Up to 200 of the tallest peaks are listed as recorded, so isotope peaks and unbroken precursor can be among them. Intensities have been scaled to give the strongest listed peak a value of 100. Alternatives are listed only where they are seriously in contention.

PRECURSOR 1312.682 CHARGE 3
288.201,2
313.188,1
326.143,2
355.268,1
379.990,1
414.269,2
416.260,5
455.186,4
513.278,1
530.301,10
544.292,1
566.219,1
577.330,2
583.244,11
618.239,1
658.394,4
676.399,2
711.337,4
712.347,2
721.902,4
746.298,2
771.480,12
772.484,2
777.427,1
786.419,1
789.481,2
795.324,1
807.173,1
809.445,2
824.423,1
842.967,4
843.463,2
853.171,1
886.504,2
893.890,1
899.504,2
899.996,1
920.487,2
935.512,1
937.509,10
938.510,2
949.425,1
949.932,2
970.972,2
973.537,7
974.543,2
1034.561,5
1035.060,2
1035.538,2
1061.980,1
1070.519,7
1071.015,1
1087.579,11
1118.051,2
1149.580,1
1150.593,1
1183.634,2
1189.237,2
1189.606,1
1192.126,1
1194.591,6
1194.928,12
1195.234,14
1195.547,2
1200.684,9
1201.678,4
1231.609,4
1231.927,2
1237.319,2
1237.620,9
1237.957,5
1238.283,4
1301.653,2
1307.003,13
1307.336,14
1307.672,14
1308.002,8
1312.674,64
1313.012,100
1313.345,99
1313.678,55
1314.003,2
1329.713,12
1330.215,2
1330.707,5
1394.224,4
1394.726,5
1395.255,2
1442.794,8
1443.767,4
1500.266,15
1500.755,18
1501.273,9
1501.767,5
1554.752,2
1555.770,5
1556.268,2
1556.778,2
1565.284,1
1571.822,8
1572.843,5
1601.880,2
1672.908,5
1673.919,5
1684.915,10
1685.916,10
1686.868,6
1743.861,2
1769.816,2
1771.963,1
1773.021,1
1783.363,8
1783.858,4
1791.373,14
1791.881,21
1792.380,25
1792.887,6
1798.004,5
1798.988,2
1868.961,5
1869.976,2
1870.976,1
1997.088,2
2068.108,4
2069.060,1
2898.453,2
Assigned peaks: 1313.012 = prec+++ iso1, 1313.345 = prec+++ iso2, 1312.674 = prec+++, 1313.678 = prec+++ iso3, 1792.380 = y31++ iso2, 1791.881 = y31++ iso1, 1500.266 = y26++, 1791.373 = y31++, 1307.336 = prec-NH3+++ iso1, 1307.672 = prec-NH3+++ iso2, 1307.003 = prec-NH3+++, 1194.928 = y31+++ iso1, 1329.713 = y11, 771.480 = y6, 583.244 = PNNEQ internal, 1087.579 = y9, 530.301 = y4, 1684.915 = y14, 1685.916 = y14 iso1, 937.509 = b8, 1200.684 = y10, 1571.822 = y13, 1308.002 = prec-NH3+++ iso3, 1442.794 = y12, 973.537 = y8, 1194.591 = y31+++, 1792.887 = y31++ iso3, 416.260 = y3, 1394.726 = y24++ iso1, 1798.004 = y15, 1330.707 = y11 iso1, 1555.770 = y27-NH3++, 1034.561 = b9, 658.394 = y5, 455.186 = PNNE internal, 2068.108 = y18, 842.967 = y14++, 1201.678 = y10 iso1, 1394.224 = y24++, 721.902 = y12++, 938.510 = b8 iso1, 1556.778 = y27-NH3++ iso2, 746.298 = PDEFEQ internal, 1554.752 = b13, 899.504 = y15++, 288.201 = y2, 809.445 = b7, 974.543 = y8 iso1, 1556.268 = y27-NH3++ iso1, 1183.634 = y10-NH3, 772.484 = y6 iso1, 843.463 = y14++ iso1, 920.487 = b8-NH3, 326.143 = PNN internal, 886.504 = y7, 1118.051 = b20-NH3++, 1769.816 = b15, 1997.088 = y17, 1150.593 = b10 iso1, 1149.580 = b10, 544.292 = y9++, 355.268 = b3, 786.419 = y13++, 618.239 = PDEFE internal, 777.427 = y13-H2O++, 313.188 = QAI internal, 513.278 = y4-NH3
Possible identities:
  ILKPNNEQPDEFEQSVAQAILELELNSDLKNQLR, probability 99%
Molecular formula: C171H279N47O59
Matched intensity: 78%
Cleavages seen: 23 of 33
Order taken from the database: I1-K3, P4-E7, E11-E13, Q14-S15, Q18-A19, L33-R34

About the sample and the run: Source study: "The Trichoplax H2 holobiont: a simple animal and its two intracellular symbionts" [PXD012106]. organism=Trichoplax sp. H2. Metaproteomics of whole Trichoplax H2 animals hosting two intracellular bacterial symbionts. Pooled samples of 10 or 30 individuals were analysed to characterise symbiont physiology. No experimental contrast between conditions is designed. Recorded for this sample: material: whole animals. The proteins had been digested by trypsin. The instrument in this experiment was Q Exactive; ions were fragmented by HCD.